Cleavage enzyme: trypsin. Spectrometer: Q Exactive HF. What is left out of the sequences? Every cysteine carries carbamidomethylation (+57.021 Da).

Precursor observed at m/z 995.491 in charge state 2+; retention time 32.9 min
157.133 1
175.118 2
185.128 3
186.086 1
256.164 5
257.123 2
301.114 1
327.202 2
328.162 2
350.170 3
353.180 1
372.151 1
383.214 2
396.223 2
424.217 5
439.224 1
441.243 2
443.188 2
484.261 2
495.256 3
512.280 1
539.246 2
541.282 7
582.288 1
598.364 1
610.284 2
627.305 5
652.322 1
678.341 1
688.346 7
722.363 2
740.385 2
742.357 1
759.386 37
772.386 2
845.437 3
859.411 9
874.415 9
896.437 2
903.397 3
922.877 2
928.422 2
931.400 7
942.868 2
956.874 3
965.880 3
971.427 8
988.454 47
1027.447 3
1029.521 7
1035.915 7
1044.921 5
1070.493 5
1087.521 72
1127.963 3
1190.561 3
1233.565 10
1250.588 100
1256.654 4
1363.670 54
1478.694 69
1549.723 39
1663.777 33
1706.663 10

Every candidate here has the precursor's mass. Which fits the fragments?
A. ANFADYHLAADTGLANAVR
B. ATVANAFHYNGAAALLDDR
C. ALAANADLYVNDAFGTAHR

Answer: C, ALAANADLYVNDAFGTAHR. For the b and y ions, the match counts are 2 for A, 1 for B and 21 for C.

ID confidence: 99%
What each peak is: a2 157.133, y1 175.118, b2 185.128, AN internal 186.086, b3 256.164, AAN internal 257.123, NAD internal 301.114, b4 327.202, AANA internal 328.162, ANAD internal 372.151, y3 383.214, b5-NH3 424.217, b5 441.243, y4 484.261, b6-NH3 495.256, b6 512.280, y5 541.282, b7-NH3 610.284, b7 627.305, y6 688.346, b8 740.385, y7-NH3 742.357, y7 759.386, y8 874.415, y9-NH3 971.427, y9 988.454, y10-NH3 1070.493, y10 1087.521, y11-NH3 1233.565, y11 1250.588, y12 1363.670, y13 1478.694, y14 1549.723, y15 1663.777